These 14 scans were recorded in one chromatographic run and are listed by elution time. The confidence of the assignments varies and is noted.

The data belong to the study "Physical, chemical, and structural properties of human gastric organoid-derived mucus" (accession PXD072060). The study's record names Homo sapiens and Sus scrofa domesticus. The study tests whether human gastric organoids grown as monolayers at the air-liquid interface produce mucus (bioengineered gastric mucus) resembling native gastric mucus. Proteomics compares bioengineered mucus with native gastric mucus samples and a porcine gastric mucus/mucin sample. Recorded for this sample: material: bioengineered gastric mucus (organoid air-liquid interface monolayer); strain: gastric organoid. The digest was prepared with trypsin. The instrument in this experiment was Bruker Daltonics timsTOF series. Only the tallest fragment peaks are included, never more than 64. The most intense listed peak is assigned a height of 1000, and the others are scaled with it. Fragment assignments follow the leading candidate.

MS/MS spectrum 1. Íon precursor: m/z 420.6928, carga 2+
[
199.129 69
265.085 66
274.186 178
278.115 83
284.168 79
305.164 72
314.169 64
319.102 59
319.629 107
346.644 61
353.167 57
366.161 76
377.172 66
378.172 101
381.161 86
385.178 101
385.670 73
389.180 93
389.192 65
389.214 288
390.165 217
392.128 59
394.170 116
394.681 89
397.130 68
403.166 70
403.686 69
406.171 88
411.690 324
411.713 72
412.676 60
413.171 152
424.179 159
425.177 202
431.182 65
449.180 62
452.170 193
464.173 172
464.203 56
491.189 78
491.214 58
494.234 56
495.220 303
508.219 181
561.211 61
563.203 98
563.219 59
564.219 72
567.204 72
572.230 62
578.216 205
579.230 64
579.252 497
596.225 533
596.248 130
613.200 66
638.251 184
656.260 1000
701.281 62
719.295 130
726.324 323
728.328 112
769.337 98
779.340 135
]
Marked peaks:
- 274.186: y2 +VR
- 389.214: y3 +D
- 656.260: y6 +GGE(al)
- 769.337: y7 +L
- 385.178: y7 2+
- 452.170: b5
- 567.204: b6 +D
- 638.251: y6-H2O
- 319.629: y6-H2O 2+
- 424.179: a5
- 411.690: p-H2O 2+
Candidate sequences:
- ALGGEDVR, carrying an aluminium ion in place of three protons (+23.958 Da) at an undetermined site	0.90
Measured neutral mass: 839.371 Da

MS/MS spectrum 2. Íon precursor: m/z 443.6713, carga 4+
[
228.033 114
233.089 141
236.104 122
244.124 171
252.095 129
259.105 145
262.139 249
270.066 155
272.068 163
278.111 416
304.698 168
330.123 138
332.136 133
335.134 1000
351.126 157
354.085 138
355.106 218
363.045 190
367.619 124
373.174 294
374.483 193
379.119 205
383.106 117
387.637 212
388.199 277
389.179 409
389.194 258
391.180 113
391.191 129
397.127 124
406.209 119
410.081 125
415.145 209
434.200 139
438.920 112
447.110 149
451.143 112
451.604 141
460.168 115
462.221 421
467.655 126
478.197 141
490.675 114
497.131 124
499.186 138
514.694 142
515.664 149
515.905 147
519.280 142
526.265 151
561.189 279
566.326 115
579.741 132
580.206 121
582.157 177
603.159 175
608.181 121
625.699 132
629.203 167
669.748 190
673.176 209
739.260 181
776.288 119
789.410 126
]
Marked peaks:
- 262.139: y2 +DK
- 415.145: y3 +E(al)
- 387.637: y6 2+ +C(cam)QA
- 467.655: y7 2+ +C(cam)
- 669.748: y10 2+ +FQE
- 278.111: b2 +YN
- 335.134: b3 +G
- 434.200: b4 +V
- 397.127: y3-H2O
- 379.119: y6-NH3 2+
- 739.260: y12-NH3 2+
- 406.209: a4
Candidate sequences:
- YNGVFQEC(cam)C(cam)QAEDK plus an aluminium ion in place of three protons (+23.958 Da), site not determined	0.90
Measured neutral mass: 1770.656 Da

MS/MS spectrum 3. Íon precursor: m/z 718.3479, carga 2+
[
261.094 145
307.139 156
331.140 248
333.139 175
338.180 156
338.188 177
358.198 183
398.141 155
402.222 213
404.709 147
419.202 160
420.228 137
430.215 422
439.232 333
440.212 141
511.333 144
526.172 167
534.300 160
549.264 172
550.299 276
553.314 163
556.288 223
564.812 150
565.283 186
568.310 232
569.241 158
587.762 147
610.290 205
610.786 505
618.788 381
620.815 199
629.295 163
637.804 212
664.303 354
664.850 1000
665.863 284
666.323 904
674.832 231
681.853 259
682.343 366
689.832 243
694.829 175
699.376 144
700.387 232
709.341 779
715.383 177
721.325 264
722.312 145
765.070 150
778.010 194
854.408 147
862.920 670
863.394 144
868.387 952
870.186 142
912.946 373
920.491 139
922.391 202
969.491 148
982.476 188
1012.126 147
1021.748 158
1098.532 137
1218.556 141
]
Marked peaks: no assignments
Candidate sequences: unknown
Measured neutral mass: 1434.681 Da

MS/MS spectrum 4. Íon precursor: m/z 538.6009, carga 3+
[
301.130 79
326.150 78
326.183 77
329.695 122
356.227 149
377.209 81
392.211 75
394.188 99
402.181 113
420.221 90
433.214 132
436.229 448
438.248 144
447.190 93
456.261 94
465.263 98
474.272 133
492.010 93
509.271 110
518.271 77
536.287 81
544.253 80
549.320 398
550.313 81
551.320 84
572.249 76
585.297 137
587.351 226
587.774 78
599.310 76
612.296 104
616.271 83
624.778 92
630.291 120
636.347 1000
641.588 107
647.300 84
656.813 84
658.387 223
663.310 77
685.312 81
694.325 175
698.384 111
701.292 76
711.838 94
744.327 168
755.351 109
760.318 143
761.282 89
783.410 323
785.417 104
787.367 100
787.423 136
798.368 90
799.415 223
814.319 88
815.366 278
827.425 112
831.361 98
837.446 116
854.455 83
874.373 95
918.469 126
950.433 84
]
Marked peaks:
- 436.229: y3 +NFR
- 549.320: y4 +I
- 636.347: y5 +S
- 783.410: y6 +F
- 392.211: y6 2+
- 854.455: y7 +A
- 612.296: y10 2+ +H(ox)SE
- 544.253: b4
- 760.318: b6 +SE
- 831.361: b7 +A
- 685.312: y11-NH3 2+
Candidate sequences:
- NLYH(ox)SEAFSINFR	0.90
Explained intensity: 32% | Measured neutral mass: 1612.781 Da

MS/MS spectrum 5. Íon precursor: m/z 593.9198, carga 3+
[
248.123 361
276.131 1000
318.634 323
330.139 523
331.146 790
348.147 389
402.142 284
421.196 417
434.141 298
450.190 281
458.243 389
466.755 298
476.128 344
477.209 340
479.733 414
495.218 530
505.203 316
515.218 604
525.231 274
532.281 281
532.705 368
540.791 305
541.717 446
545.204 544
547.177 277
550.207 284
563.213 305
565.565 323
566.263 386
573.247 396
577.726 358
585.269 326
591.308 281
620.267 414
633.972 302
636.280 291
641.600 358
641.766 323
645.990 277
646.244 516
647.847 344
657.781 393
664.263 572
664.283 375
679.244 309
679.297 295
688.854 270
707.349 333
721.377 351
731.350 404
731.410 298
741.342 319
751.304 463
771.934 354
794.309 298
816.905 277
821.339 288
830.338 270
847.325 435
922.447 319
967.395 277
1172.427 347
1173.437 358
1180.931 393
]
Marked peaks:
- 348.147: y3 +QSN
- 495.218: y4 +F
- 563.213: b5
- 664.263: b6 +T
- 751.304: b7 +S
- 1172.427: b10 +NFC(cam)
- 330.139: y3-H2O
- 477.209: y4-H2O
- 545.204: b5-H2O
- 646.244: b6-H2O
- 847.325: b8-H2O
- 1173.437: b10 isotope
Candidate sequences:
- SVTDC(cam)TSNFC(cam)LFQSN	0.90
Explained intensity: 22% | Measured neutral mass: 1778.738 Da

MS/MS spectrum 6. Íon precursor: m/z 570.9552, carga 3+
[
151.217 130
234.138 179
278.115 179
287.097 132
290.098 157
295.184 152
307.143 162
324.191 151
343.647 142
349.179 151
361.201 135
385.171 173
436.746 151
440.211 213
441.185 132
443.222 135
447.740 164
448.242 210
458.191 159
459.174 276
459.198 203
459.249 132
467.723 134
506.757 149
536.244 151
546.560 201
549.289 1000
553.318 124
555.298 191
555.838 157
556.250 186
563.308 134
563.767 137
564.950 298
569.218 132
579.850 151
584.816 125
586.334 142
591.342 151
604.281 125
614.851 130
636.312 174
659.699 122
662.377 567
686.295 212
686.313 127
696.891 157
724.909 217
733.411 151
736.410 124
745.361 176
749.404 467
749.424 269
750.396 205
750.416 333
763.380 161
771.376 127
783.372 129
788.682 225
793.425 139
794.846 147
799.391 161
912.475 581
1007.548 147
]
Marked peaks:
- 349.179: y3 +DSK
- 448.242: y4 +V
- 549.289: y5 +T
- 662.377: y6 +L
- 749.404: y7 +S
- 912.475: y8 +Y
- 458.191: b4
- 686.295: b6 +ID
- 799.391: b7 +I
- 447.740: y8-H2O 2+
- 1007.548: y9-H2O
- 564.950: p-H2O 3+
- 459.174: int N(deam)DID
Candidate sequences:
- VQN(deam)DIDIYSLTVDSK	0.60
- VQ(deam)NDIDIYSLTVDSK	0.40
Measured neutral mass: 1709.844 Da

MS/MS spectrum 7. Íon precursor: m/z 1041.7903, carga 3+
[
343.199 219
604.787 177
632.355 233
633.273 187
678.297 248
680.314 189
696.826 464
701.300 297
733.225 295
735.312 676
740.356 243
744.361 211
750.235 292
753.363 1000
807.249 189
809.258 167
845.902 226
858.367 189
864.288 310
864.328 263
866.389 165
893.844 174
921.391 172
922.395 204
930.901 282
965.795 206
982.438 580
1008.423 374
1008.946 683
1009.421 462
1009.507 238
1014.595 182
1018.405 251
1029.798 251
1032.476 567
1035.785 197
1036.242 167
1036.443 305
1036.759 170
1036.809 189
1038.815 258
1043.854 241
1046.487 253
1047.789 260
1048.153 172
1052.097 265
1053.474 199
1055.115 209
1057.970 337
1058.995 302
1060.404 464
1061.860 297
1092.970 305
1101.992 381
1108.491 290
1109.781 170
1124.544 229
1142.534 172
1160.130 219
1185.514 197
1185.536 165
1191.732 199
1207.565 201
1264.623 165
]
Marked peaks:
- 678.297: y6
- 735.312: y7 +G
- 921.391: y8 +W
- 1008.423: y9 +S
- 982.438: y18 2+
- 750.235: b7
- 807.249: b8 +G
- 864.288: b9 +G
- 1060.404: b11 +PV
- 744.361: y14-NH3 2+
- 1035.785: p-NH3 3+
- 343.199: int GVVS
- 922.395: y8 isotope
- 1009.421: y9 isotope
Candidate sequences:
- DSC(cam)QGDSGGPVVC(cam)NGQLQGVVSWGDGC(cam)AQK selected as M+1	0.70
- DSC(cam)QGDSGGPVVC(cam)N(deam)GQLQGVVSWGDGC(cam)AQK	0.10
Measured neutral mass: 3122.349 Da (M+1 peak)

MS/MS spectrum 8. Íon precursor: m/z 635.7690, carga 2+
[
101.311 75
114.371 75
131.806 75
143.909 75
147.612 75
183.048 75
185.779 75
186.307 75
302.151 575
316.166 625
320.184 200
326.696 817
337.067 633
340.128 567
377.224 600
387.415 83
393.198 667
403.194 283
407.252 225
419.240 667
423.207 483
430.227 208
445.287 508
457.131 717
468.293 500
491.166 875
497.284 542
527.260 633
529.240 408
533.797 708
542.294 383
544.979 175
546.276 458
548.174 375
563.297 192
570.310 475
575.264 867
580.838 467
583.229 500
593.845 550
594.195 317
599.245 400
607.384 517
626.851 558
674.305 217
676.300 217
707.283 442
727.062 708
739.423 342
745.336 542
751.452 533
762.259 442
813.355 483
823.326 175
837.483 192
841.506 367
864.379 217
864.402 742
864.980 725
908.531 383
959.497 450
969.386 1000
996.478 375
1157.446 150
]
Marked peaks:
- 457.131: y3 +YC(cam)D
- 594.195: y4 +H
- 707.283: y5 +L
- 969.386: y7 +FD
- 1157.446: y9 +GM
- 302.151: b3 +LGM
Candidate sequences:
- LGMFDLHYC(cam)D	0.75
Measured neutral mass: 1269.523 Da

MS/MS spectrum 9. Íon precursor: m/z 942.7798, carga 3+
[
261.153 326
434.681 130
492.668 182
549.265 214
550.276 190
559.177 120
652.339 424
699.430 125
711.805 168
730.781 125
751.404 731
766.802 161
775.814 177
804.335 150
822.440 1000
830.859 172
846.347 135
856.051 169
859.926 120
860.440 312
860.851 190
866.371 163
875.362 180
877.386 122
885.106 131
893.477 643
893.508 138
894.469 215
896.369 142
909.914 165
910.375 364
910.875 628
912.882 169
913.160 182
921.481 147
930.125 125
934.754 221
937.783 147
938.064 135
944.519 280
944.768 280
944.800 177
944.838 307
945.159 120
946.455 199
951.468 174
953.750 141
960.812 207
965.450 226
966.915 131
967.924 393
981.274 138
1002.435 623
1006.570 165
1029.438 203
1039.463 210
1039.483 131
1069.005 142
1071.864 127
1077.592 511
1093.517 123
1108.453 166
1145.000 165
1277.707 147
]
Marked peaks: no assignments
Candidate sequences: no peptide assigned
Measured neutral mass: 2825.318 Da

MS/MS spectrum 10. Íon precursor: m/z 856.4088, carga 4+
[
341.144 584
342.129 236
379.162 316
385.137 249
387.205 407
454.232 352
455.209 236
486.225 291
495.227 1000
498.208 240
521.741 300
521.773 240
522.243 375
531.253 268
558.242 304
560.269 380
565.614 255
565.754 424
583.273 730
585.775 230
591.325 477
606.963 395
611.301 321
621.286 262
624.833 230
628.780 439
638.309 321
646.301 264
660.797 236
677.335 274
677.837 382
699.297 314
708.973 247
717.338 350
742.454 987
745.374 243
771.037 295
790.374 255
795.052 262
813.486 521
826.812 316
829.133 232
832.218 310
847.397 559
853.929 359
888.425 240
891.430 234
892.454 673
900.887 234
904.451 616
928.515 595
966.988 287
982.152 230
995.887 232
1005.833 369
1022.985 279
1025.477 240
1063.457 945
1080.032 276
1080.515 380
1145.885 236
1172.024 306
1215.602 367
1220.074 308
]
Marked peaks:
- 495.227: y8 2+
- 982.152: y26 3+
- 790.374: b7
- 486.225: y8-H2O 2+
- 521.741: y9-H2O 2+
- 522.243: y9-NH3 2+
- 1172.024: b21-H2O 2+
Candidate sequences:
- EEAFEALESLSATDAFWAKYTAC(cam)ESARNPR selected as M+2	0.25
Measured neutral mass: 3421.606 Da (M+2 peak)

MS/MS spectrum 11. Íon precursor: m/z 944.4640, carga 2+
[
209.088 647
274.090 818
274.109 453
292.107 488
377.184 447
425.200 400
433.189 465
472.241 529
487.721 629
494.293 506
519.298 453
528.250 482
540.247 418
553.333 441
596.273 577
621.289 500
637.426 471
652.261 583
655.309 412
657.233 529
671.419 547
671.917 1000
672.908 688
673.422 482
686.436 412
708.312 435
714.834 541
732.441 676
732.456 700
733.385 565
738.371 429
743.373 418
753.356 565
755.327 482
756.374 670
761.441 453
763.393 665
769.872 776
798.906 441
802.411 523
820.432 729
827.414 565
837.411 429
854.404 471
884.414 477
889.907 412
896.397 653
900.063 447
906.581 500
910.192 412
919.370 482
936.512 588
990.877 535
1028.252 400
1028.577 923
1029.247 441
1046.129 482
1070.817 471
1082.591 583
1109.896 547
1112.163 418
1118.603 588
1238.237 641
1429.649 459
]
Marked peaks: no assignments
Candidate sequences: unknown
Measured neutral mass: 1886.913 Da

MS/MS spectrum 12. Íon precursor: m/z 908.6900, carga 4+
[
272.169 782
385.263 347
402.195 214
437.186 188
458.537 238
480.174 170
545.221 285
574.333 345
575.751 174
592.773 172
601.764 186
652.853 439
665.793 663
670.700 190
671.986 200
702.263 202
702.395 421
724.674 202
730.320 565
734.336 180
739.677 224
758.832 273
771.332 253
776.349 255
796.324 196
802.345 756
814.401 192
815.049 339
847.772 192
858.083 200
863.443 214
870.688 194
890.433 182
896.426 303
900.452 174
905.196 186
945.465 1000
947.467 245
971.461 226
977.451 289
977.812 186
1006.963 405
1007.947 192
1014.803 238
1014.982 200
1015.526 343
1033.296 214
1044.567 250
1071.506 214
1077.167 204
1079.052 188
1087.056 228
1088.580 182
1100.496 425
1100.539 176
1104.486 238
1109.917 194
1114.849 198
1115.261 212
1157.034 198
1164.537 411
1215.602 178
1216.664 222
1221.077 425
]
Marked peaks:
- 272.169: y2 +PR
- 385.263: y3 +I
- 945.465: y8
- 652.853: y11 2+ +LFV
- 1087.056: y19 2+
- 1215.602: y21 2+ +QE
- 437.186: b3 +YLC(cam)
- 545.221: b10 2+
- 601.764: b11 2+ +L
- 665.793: b12 2+ +Q
- 730.320: b13 2+ +E
- 758.832: b14 2+ +G
- 802.345: b15 2+ +S
- 1006.963: b19 2+
- 1164.537: b21 2+ +WQ(deam)
- 1221.077: b22 2+ +L
- 814.401: y7-NH3
- 771.332: b7-H2O
Candidate sequences:
- YLC(cam)GAHSDGQLQEGSPIQAWQ(deam)LFVNEESTIPR	0.40
- YLC(cam)GAHSDGQLQEGSPIQAWQLFVNEESTIPR selected as M+1	0.30
- YLC(cam)GAHSDGQLQEGSPIQ(deam)AWQLFVNEESTIPR	0.15
Measured neutral mass: 3630.731 Da

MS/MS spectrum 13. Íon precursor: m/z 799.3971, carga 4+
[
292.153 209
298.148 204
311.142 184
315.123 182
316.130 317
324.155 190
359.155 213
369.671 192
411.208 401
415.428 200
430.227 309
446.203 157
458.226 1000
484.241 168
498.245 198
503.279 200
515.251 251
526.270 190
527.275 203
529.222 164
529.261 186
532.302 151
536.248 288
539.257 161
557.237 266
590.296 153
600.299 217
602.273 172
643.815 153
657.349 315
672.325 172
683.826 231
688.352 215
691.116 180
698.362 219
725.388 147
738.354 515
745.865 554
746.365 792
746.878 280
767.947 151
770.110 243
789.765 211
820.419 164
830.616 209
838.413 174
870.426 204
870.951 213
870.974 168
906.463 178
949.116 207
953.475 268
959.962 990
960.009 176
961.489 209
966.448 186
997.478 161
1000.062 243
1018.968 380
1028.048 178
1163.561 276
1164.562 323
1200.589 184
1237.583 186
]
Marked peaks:
- 536.248: y4
- 953.475: y7 +FNR
- 745.865: y12 2+
- 959.962: y16 2+
- 359.155: b4
- 458.226: b5 +V
- 515.251: b6 +G
- 602.273: b7 +S
- 1163.561: b12
- 1164.562: y9-NH3
- 526.270: int PMSLP
- 746.365: y12 2+ isotope
Candidate sequences:
- GTEAVGSTFLEAIPMSLPPDVEFNRPFLC(cam)	0.80
Measured neutral mass: 3193.559 Da

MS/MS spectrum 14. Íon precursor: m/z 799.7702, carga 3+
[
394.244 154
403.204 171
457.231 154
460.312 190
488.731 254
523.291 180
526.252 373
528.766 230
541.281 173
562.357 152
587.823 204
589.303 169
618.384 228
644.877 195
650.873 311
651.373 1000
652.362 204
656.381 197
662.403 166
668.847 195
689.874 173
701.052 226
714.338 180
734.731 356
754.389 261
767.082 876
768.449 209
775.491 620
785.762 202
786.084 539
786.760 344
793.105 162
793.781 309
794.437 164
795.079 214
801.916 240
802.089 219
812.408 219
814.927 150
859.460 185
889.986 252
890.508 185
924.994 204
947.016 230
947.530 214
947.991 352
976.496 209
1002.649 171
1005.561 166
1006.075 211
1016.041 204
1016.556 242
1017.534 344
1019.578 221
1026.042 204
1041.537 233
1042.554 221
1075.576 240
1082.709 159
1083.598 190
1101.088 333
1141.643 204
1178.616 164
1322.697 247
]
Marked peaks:
- 460.312: y4
- 662.403: y6 +TT
- 775.491: y7 +I
- 890.508: y8 +D
- 1019.578: y9 +E
- 650.873: y12 2+ +PLA
- 889.986: y16 2+
- 1101.088: y20 2+
- 689.874: b13 2+
- 754.389: b14 2+ +E
- 1026.042: b19 2+
Candidate sequences:
- VPTAHLEDVLPLAEDITTILSK plus a sodium ion in place of a proton (+21.982 Da), site not determined	0.40
Measured neutral mass: 2396.289 Da